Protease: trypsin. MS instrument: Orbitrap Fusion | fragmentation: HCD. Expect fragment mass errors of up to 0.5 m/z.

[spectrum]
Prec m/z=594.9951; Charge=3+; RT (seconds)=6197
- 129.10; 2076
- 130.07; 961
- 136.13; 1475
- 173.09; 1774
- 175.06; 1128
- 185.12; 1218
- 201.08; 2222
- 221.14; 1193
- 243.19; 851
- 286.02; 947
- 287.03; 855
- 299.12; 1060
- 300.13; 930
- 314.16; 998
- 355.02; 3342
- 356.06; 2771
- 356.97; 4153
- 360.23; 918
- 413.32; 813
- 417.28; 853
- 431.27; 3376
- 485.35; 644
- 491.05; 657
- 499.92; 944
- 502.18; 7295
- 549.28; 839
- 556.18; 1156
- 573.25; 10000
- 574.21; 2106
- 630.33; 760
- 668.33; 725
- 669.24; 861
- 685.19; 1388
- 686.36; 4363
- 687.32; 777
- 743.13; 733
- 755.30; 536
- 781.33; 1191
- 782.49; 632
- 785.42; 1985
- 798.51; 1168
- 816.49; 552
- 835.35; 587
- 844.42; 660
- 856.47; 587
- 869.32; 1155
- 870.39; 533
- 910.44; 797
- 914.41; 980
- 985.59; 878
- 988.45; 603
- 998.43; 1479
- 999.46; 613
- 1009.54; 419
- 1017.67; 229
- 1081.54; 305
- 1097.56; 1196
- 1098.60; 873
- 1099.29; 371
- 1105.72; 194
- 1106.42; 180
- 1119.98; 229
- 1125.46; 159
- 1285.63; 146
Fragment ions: 175.06 [y_1 +R], 360.23 [y_3 +NA], 431.27 [y_4 +A], 502.18 [y_5 +A], 573.25 [y_6 +A], 686.36 [y_7 +L], 785.42 [y_8 +V], 914.41 [y_9 +E], 985.59 [y_10 +A], 856.47 [y_16++], 201.08 [b_2 +AE], 314.16 [b_3 +L], 685.19 [b_6 +EAK[+43.0058]], 798.51 [b_7 +L], 869.32 [b_8 +A], 998.43 [b_9 +E], 499.92 [b_9++], 1097.56 [b_10 +V], 549.28 [b_10++], 556.18 [y_6-NH3], 669.24 [y_7-NH3], 1081.54 [y_11-NH3], 781.33 [b_7-NH3], 173.09 [a_2], 574.21 [y_6 isotope], 687.32 [y_7 isotope], 782.49 [b_7-NH3 isotope], 870.39 [b_8 isotope], 999.46 [b_9 isotope]
Peptide: AELEAK[+43.0058]LAEVLAAANAR, 0.80; else something unlisted, 0.20
Precursor neutral mass: 1781.963 Da